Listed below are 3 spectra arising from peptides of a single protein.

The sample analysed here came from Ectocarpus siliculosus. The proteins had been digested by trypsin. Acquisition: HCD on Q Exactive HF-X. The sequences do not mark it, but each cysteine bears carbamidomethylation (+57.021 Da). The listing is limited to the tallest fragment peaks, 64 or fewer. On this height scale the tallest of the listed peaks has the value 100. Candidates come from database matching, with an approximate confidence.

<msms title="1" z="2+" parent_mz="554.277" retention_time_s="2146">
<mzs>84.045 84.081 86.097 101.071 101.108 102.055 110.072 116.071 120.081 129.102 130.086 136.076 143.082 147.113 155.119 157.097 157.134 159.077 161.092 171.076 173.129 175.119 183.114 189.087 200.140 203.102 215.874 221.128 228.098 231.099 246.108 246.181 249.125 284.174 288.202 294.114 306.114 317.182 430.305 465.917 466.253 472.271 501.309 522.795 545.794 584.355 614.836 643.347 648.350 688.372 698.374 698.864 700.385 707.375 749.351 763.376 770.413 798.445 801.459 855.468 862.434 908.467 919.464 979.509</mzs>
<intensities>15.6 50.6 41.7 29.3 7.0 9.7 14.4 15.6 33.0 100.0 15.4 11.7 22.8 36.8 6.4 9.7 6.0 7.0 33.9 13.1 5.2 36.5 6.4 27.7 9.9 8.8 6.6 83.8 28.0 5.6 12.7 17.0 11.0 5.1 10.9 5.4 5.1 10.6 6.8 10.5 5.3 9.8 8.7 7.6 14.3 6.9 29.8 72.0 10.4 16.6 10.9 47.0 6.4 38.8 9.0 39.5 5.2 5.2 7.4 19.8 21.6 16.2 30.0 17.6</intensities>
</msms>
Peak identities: 175.119 [y1]; 288.202 [y2]; 501.309 [y4]; 648.350 [y5]; 763.376 [y6]; 919.464 [y8]; 189.087 [b2]; 246.108 [b3]; 584.355 [y5-CH4SO]; 798.445 [y7-CH4SO]; 855.468 [y8-CH4SO]; 171.076 [b2-H2O]; 228.098 [b3-H2O]; 161.092 [a2]; 86.097 [imm(L/I)]
Possible sequences:
- STGVDM[+15.9949]NVLR, 99%
Apparently also in the isolation window: KASFEDAIVK (2+), giving 147.113 [y1]; 200.140 [b2]; 246.181 [y2]; 430.305 [y4]; 749.351 [b7]; 862.434 [b8]; 908.467 [y8]; 979.509 [y9]

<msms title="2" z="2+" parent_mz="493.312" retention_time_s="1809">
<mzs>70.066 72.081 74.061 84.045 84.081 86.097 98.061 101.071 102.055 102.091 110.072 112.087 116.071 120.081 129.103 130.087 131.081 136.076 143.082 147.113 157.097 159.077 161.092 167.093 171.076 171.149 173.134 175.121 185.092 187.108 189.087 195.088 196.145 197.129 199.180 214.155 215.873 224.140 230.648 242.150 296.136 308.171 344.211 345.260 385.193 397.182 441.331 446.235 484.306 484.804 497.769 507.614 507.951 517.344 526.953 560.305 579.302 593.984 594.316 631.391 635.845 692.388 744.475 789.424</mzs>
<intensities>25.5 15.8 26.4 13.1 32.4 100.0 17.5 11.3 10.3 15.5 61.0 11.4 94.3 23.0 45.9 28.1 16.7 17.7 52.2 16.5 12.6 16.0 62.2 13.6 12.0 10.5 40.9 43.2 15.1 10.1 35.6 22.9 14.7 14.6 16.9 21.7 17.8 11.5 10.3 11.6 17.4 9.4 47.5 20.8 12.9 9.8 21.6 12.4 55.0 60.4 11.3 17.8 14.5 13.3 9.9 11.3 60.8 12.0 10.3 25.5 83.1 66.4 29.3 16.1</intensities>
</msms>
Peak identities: 175.121 [y1]; 517.344 [y4]; 631.391 [y5]; 744.475 [y6]; 242.150 [b2]; 224.140 [b2-H2O]; 101.071 [a1]; 214.155 [a2]; 484.306 [prec-H2O(2+)]; 484.804 [prec-NH3(2+)]; 74.061 [imm(T)]; 84.045 [imm(Q-NH3)]; 84.081 [imm(K-NH3)]; 86.097 [imm(L/I)]; 112.087 [imm(R-NH3)]
Possible sequences:
- QLLNTLKR, 98%

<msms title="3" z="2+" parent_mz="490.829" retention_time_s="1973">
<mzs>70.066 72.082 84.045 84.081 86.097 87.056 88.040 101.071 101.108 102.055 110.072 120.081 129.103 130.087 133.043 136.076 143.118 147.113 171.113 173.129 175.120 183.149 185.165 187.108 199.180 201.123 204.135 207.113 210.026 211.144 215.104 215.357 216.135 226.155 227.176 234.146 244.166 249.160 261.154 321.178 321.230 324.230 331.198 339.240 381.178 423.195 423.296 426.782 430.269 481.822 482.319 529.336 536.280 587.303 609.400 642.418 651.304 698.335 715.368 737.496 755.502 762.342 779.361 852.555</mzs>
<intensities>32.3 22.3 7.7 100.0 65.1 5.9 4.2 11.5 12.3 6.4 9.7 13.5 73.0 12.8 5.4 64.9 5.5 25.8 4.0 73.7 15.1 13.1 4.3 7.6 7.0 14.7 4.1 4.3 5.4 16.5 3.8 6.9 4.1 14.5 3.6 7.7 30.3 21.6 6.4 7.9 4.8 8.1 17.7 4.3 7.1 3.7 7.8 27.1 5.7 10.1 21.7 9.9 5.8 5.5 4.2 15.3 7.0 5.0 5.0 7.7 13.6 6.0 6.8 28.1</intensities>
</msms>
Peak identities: 147.113 [y1]; 244.166 [y2]; 331.198 [y3]; 430.269 [y4]; 529.336 [y5]; 642.418 [y6]; 755.502 [y7]; 852.555 [y8]; 426.782 [y8(2+)]; 226.155 [b2]; 339.240 [b3]; 737.496 [b7]; 129.103 [y1-H2O]; 130.087 [y1-NH3]; 321.230 [b3-H2O]; 101.108 [a1]; 481.822 [prec-H2O(2+)]; 482.319 [prec-NH3(2+)]; 324.230 [internal PLI]; 423.296 [internal PLIV]; 609.400 [internal PLIVVS]; 70.066 [imm(P)]; 72.082 [imm(V)]; 84.081 [imm(K-NH3)]; 86.097 [imm(L/I)]
Possible sequences:
- KPLIVVSPK, 99%

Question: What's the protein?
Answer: 2-oxoglutarate dehydrogenase, mitochondrial (OGDC, D7FKZ0).

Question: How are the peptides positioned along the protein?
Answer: QLLNTLKR (155-162), STGVDMNVLR (560-569), KPLIVVSPK (819-827).

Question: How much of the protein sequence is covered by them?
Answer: The peptides include 27 of the 866 residues of the protein (3%).